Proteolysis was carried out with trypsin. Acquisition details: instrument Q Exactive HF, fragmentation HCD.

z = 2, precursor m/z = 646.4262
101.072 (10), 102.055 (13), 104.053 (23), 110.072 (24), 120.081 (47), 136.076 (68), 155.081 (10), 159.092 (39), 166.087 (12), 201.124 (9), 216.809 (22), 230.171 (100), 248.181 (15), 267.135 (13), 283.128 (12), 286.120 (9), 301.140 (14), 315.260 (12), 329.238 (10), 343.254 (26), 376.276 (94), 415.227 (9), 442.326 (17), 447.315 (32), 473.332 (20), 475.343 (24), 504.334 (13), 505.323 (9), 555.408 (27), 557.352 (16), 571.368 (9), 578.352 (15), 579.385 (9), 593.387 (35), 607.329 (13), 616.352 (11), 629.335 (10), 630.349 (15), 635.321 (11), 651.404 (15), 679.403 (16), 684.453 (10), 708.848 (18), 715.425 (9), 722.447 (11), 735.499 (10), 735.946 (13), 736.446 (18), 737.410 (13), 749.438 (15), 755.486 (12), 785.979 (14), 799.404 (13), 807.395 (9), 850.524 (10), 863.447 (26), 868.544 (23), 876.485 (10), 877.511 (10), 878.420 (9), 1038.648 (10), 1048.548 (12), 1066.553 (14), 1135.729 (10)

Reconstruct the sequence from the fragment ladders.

The precursor is at m/z 646.4262, its charge is 2+, and its neutral mass is 1290.838 Da.

y ions: C-terminus first, starting mass water plus a proton (19.018):
y1 376.276: +357.258 = K(+229.16)
y2 475.343: +99.067 = V
y4 735.499: +260.156 = a gap that may be F + L/I (this step gives no order)
y5 850.524: +115.025 = D
The gap from the last y ion to the whole peptide (MH+) is 441.32, which corresponds to a gap that may be L/I + V, after taking off the terminal +229.16 (this step gives no order)

b ladder as read from the N-terminus, with a proton (1.007) as the base:
b1 343.254: +342.247 = L/I with the terminal +229.16
b2 442.326: +99.072 = V
b3 557.352: +115.026 = D

Result: [TMT6plex]-LVD(260.156 Da)VK[TMT6plex], incomplete where a mass is shown. L stands for leucine or isoleucine, which have the same mass.

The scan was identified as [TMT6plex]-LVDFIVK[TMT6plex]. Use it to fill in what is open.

FI weighs 260.152, for the gap of 260.156.
The whole peptide comes to 1290.832 Da, against 1290.838 measured.

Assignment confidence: 98%
Assigned peaks: {"immonium F": 120.081, "tag ion": 230.171, "a1": 315.260, "b1": 343.254, "y1": 376.276, "b2": 442.326, "y2": 475.343, "b3": 557.352, "y4": 735.499, "y5": 850.524}